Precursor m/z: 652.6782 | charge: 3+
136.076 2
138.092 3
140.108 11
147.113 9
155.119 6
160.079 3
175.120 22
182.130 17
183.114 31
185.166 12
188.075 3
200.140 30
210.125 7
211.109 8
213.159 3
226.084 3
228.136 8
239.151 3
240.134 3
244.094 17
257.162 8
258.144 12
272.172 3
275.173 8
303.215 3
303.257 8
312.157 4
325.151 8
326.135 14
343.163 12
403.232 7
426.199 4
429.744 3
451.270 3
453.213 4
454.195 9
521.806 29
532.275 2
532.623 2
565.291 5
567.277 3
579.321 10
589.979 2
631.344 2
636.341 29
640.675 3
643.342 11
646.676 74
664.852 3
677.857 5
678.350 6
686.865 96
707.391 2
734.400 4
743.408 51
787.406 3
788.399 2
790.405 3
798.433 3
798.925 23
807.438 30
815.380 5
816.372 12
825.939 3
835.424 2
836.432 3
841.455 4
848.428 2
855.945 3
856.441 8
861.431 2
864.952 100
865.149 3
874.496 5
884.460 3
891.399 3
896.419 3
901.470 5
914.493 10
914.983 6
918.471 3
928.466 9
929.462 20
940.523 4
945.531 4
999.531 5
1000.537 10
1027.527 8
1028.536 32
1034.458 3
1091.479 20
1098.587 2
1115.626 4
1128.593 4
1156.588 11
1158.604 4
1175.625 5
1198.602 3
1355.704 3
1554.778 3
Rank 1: QVDQLTNDK(prop)ARVEVER (confidence 0.90)
Modifications: propionylation on K9; Chemical formula: C81H138N26O30; Calculated mass: 1955.0072 Da; Bonds covered: 13 of 15; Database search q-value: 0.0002; From protein: Vimentin (VIM, P08670); Protein positions: 160-175; Protein's organism: Homo sapiens
Explained peaks: 864.952 (y14^2) | 686.865 (y11^2) | 646.676 (prec-18^3) | 743.408 (y12^2) | 807.438 (y13^2) | 200.140 (a2) | 636.341 (y10^2) | 521.806 (y8^2) | 798.925 (y13-17^2) | 175.120 (y1) | 244.094 (internal-DQ) | 326.135 (b3-17) | 343.163 (b3) | 579.321 (y9^2) | 914.493 (y15^2) | 454.195 (b4-17) | 228.136 (b2) | 325.151 (b3-18) | 856.441 (y14-17^2) | 211.109 (b2-17) | 210.125 (b2-18) | 403.232 (y3) | 678.350 (y11-17^2) | 677.857 (y11-18^2) | 734.400 (y12-18^2) | 453.213 (b4-18) | 841.455 (y7-17) | 855.945 (y14-18^2) | 429.744 (y7^2) | 896.419 (b8-18) | 1355.704 (y11-17) | 567.277 (b5-17) | 798.433 (y13-18^2) | 631.344 (y5) | 532.275 (y4)

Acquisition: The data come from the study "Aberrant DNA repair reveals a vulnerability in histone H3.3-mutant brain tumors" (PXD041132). The biological source of the sample is Homo sapiens. Recorded for this sample: strain: U2OS; material: cells (histone gel bands from total extract). The protein sample was treated with trypsin for digestion. The instrument in this experiment was Q Exactive HF; ions were fragmented by HCD.